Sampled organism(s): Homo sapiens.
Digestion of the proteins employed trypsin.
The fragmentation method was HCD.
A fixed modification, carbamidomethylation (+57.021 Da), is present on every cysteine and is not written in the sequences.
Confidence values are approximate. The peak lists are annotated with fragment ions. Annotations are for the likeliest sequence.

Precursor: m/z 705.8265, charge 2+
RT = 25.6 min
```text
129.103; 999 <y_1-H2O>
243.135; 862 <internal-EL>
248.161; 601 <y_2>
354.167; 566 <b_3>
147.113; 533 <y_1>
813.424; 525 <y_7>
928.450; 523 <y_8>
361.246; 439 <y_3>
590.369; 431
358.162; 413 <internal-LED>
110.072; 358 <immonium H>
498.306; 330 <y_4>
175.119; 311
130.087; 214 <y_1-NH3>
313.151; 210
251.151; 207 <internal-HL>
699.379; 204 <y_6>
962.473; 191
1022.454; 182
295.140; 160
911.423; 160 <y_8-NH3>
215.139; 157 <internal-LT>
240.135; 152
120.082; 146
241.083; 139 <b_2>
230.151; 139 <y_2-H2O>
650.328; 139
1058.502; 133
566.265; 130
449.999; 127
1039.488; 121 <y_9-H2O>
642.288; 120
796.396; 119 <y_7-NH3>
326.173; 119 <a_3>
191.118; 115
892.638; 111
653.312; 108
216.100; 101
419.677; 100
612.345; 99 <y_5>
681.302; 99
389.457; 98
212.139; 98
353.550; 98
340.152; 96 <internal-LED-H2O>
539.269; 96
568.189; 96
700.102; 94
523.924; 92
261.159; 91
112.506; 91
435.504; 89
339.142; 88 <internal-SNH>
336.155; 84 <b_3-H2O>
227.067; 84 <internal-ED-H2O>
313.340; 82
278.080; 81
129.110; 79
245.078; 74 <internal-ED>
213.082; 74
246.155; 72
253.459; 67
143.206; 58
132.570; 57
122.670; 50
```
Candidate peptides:
* [-17.0265]-QELEDNSNHLTK (confidence 0.99)
PTMs: cyclisation to pyroglutamate on the N-terminus
Elemental formula: C58H91N17O24
Monoisotopic mass: 1409.6423 Da
Error: -2.7 ppm
Cleavages seen: 10 of 11
Protein: Adenomatous polyposis coli protein (APC, P25054)
Taxon: Homo sapiens
Order not shown by the fragments: Q1-E2